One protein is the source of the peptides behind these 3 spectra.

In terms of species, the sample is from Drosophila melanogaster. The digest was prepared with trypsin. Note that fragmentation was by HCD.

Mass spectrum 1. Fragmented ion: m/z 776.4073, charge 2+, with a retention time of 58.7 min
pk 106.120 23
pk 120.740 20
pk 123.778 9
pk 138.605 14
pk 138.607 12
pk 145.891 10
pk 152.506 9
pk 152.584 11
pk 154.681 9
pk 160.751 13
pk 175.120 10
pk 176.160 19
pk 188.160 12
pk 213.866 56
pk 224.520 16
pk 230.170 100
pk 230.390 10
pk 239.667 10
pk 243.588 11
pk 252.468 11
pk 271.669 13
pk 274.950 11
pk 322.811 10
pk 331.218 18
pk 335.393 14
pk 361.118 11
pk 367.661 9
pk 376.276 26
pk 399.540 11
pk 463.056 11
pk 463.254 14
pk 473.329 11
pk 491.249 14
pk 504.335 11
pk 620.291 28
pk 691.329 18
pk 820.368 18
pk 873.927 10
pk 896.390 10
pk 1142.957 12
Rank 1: [TMT6plex]-TC[Carbamidomethyl]EAEIDQK[TMT6plex]
P(correct): 0.99
Peak labels: tag ion at 230.170, b3 at 620.291, y1 at 376.276, b4 at 691.329, b1 at 331.218, b5 at 820.368, a2 at 463.254, b2 at 491.249, int. C[Carbamidomethyl]EA at 361.118, y2 at 504.335

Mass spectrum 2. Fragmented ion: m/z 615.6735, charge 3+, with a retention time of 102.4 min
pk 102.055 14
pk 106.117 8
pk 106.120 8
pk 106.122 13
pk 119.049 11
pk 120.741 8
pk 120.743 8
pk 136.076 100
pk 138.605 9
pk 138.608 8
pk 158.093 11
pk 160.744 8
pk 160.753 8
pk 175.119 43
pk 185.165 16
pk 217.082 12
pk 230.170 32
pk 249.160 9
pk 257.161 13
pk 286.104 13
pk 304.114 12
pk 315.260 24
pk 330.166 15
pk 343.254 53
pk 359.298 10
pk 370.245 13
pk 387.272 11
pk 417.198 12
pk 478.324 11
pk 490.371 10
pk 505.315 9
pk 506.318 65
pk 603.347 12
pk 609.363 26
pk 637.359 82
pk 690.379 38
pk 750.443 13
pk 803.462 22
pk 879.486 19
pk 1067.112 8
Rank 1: [TMT6plex]-LYMIEYLSSELVR
P(correct): 0.99
Peak labels: immonium Y at 136.076, b3 at 637.359, b2 at 506.318, b1 at 343.254, y1 at 175.119, y6 at 690.379, tag ion at 230.170, a3 at 609.363, a1 at 315.260, y7 at 803.462, b5 at 879.486, int. SEL at 330.166, immonium E at 102.055, b4 at 750.443, y2-NH3 at 257.161, int. SSE-H2O at 286.104, y3-NH3 at 370.245, int. SE at 217.082, int. SSE at 304.114, y5 at 603.347, int. LSSE at 417.198, a2 at 478.324, y3 at 387.272, y1-NH3 at 158.093

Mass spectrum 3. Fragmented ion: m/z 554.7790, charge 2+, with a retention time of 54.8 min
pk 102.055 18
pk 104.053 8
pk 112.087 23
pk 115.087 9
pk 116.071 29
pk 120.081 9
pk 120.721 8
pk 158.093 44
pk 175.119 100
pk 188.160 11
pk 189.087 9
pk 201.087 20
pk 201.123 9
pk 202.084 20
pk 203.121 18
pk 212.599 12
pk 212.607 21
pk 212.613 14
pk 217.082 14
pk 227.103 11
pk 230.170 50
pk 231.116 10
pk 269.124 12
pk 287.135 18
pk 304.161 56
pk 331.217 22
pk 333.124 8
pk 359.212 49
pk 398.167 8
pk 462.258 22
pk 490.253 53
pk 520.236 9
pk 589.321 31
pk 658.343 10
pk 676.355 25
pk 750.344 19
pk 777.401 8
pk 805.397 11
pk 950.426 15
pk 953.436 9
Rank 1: [TMT6plex]-EMVSEER
P(correct): 0.99
Peak labels: y1 at 175.119, y2 at 304.161, b2 at 490.253, tag ion at 230.170, b1 at 359.212, y1-NH3 at 158.093, b3 at 589.321, b4 at 676.355, immonium R-NH3 at 112.087, a2 at 462.258, a1 at 331.217, y6 at 750.344, immonium E at 102.055, int. MV-CO at 203.121, y2-NH3 at 287.135, int. SE at 217.082, b5 at 805.397, b4-H2O at 658.343, int. MV at 231.116, y4 at 520.236, int. SE-CO at 189.087, a5 at 777.401, immonium M at 104.053

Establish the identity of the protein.
Cullin-2 (Cul2, Q9V9R2).

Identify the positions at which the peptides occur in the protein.
LYMIEYLSSELVR (157-169), EMVSEER (296-302), TCEAEIDQK (418-426).

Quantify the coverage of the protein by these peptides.
They cover 4% of the protein, 29 of its 753 residues.